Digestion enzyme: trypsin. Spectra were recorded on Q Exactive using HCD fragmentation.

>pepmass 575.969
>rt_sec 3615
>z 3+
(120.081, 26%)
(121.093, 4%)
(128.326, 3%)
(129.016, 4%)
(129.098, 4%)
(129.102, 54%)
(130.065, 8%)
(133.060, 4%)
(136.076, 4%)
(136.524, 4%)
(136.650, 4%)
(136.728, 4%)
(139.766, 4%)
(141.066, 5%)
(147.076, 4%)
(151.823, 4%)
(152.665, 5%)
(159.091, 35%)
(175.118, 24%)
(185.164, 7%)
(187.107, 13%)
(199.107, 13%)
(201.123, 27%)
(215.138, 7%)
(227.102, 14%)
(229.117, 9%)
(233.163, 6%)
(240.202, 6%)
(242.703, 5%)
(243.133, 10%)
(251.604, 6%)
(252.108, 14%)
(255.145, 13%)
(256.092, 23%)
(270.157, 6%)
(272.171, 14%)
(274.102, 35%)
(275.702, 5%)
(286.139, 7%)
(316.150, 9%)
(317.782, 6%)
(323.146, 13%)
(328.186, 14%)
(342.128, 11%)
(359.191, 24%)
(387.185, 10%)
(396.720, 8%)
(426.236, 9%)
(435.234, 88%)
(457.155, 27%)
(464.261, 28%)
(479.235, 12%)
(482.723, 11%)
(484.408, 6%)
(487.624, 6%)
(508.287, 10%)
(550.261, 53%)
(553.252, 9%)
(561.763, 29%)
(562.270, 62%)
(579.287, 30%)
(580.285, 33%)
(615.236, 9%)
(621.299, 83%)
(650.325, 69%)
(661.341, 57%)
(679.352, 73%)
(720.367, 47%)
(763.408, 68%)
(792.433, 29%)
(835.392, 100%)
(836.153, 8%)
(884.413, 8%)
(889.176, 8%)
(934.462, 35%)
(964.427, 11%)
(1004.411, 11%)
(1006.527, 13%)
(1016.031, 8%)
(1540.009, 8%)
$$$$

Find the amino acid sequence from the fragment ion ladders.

For the precursor at m/z 575.969 in charge state 3+, the neutral mass is 1724.885 Da.

y series, read from the C-terminus, starting from water plus a proton (19.018):
y1 175.118: +156.100 = R
y2 272.171: +97.053 = P
y3 435.234: +163.063 = Y
y4 550.261: +115.027 = D
y5 621.299: +71.038 = A
y6 720.367: +99.068 = V
y7 835.392: +115.025 = D
y8 934.462: +99.070 = V
Whole peptide (MH+) minus the last y ion: 791.43 = an open gap

Take a proton (1.007) as the start and read the b series from the N-terminus:
b2 252.108: +251.101 = possibly H + N (order not shown)
b3 323.146: +71.038 = A
b 479.235: +156.089 = possibly R, or G + V (order not shown)
b 580.285: +101.050 = T
b 679.352: +99.067 = V
b 792.433: +113.081 = L/I
b 1006.527: +214.094 = possibly D + V (order not shown)

What the steps support is [gap 251.101]A[gap 156.089]TVLVDVADYPR; they leave the rest open. L = Leu or Ile.

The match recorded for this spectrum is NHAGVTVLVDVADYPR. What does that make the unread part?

The gap of 251.101 is NH, calculated 251.102.
The gap of 156.089 is GV, calculated 156.090.
The whole peptide comes to 1724.885 Da, against 1724.885 measured.

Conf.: 0.99
Explained peaks: imm Y at 136.076 | y1 at 175.118 | int(VT) at 201.123 | b2 at 252.108 | y2-NH3 at 255.145 | y2 at 272.171 | int(DVA) at 286.139 | b3 at 323.146 | int(LVD) at 328.186 | b8^2 at 396.720 | y3 at 435.234 | b5 at 479.235 | y4 at 550.261 | b6-H2O at 562.270 | b6 at 580.285 | y5 at 621.299 | b7-H2O at 661.341 | b7 at 679.352 | y6 at 720.367 | b8 at 792.433 | y7 at 835.392 | y8 at 934.462 | b10 at 1006.527